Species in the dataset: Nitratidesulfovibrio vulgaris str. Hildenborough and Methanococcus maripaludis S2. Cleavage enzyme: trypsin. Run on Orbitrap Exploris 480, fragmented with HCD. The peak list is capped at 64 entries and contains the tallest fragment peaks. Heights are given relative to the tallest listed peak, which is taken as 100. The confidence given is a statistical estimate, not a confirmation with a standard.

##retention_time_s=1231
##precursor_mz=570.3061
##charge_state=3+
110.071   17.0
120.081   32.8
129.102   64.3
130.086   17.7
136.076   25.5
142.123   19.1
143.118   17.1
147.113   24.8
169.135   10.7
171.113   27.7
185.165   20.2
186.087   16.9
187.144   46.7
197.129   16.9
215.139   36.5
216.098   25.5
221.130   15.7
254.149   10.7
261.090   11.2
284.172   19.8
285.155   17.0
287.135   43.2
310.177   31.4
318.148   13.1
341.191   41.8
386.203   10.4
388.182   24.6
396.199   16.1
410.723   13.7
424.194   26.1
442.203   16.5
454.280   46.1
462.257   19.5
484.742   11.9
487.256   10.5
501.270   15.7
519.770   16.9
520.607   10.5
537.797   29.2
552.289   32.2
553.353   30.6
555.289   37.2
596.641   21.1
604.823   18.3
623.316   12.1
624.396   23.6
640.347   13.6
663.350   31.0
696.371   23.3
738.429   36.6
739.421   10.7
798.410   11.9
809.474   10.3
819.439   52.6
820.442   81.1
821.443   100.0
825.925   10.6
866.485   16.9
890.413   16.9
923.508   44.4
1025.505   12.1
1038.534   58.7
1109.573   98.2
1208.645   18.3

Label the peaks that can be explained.
147.113,y1 +K
284.172,y2 +H
341.191,y3 +G
454.280,y4 +L
738.429,y7 +NAV
866.485,y9 +GA
923.508,y10 +G
462.257,y10++
1038.534,y11 +D
519.770,y11++
1109.573,y12 +A
555.289,y12++
1208.645,y13 +V
604.823,y13++
640.347,y14++ +A
798.410,y17++ +TTN
215.139,b2 +IT
501.270,b5 +TNA
129.102,y1-H2O
130.086,y1-NH3
197.129,b2-H2O
187.144,a2
143.118,int AV-CO
171.113,int AV
186.087,int NA
216.098,int TN
285.155,int NAV
287.135,int TNA
386.203,int TNAV
388.182,int TTNA
110.071,imm H

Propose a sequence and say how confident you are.
ITTNAVADGGANAVLGHK
Confidence: firm

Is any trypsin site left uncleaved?
There are none.

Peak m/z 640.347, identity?
The signal at m/z 640.347 is annotated y14++: the last 14 residues (AVADGGANAVLGHK), charge 2+.

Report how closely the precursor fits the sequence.
From the calculated m/z, 570.3041, an error of +3.6 ppm follows.

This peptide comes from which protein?
2-amino-3,7-dideoxy-D-threo-hept-6-ulosonate synthase (aroA', Q6LZE3, Methanococcus maripaludis), residues 49 to 66.